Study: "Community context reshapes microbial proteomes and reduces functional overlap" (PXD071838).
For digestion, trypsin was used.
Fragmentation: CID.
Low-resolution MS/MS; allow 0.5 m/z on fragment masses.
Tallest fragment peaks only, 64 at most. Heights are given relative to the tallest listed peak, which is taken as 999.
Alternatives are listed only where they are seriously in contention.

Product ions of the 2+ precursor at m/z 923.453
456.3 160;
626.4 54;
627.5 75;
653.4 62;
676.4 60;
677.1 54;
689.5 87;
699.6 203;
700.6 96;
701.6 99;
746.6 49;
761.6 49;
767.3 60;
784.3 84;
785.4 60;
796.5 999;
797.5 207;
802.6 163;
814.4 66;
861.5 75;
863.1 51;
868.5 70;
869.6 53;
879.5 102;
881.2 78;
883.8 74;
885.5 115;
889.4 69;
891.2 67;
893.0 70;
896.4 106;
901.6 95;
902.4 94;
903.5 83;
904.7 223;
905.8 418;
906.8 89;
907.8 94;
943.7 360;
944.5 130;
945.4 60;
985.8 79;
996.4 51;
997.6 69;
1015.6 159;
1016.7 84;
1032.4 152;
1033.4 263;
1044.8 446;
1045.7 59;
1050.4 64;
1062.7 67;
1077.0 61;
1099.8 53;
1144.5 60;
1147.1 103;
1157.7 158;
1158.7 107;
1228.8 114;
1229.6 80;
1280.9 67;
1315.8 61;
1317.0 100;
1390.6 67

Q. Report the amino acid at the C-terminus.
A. R (arginine).

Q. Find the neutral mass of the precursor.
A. Taking the proton mass 1.00728 off the m/z and then multiplying by 2 gives 1844.891 Da.

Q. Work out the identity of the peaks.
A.
699.6: y7
796.5: y8
943.7: y9
1044.8: y10
1157.7: y11
1228.8: y12
1315.8: y13
689.5: b7
802.6: b8
1390.6: b14
885.5: b9-H2O
700.6: y7 isotope
797.5: y8 isotope
944.5: y9 isotope
1045.7: y10 isotope
1158.7: y11 isotope
1229.6: y12 isotope

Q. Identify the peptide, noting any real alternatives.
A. EAENSSALTFPDGAPIAR [very high, 99%]

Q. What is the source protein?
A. Polymer biosynthesis protein, WecB/TagA/CpsF family (SAMN02745229_02915, A0A1M6A9I8, Butyrivibrio fibrisolvens), residues 318 to 335.

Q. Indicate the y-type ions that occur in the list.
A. y7, y8, y9, y10, y11, y12 and y13.